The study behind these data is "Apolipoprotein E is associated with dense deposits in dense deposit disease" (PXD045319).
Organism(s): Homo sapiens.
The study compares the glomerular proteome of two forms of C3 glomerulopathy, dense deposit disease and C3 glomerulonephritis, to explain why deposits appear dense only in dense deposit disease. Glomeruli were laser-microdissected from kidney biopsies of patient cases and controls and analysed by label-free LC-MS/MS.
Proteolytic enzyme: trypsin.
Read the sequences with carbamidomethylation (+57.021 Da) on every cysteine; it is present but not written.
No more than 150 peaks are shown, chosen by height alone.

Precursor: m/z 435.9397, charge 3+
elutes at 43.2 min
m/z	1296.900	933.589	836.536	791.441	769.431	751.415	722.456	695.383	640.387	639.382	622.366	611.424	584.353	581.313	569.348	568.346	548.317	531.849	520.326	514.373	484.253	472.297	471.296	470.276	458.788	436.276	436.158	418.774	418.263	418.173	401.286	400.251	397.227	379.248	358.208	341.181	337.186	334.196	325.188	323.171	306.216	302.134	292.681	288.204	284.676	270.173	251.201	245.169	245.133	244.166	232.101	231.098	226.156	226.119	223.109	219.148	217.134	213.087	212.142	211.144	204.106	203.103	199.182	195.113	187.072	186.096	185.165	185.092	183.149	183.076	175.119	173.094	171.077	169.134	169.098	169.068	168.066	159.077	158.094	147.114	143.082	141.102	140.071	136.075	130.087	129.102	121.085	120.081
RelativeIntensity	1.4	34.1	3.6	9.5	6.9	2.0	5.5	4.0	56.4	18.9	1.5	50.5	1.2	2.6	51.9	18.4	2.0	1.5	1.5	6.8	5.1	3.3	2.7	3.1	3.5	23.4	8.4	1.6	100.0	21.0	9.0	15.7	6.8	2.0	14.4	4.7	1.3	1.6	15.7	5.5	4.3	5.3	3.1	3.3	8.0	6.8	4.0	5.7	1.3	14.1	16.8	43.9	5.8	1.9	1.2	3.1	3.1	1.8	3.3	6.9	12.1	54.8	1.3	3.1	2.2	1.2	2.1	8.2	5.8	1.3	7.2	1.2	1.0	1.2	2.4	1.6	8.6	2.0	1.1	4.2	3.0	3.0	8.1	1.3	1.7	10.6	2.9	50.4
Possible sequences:
1) FPKPPQPIILR (confidence 0.99)
Share of listed intensity explained: 23%
Bonds covered: 7 of 10
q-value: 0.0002
Observed mass: 1304.797 Da
Peak assignments: 120.08 Imm-F, 121.09 Imm-F iso1, 158.09 y1-NH3, 175.12 y1, 217.13 a2, 288.20 y2, 306.22 y5^2, 323.17 internal PPQ, 401.29 y3, 418.77 y7^2, 458.79 y8-NH3^2, 470.28 b4, 514.37 y4, 548.32 internal PKPPQ, 611.42 y5, 695.38 b6, 722.46 y6-NH3, 836.54 y7, 933.59 y8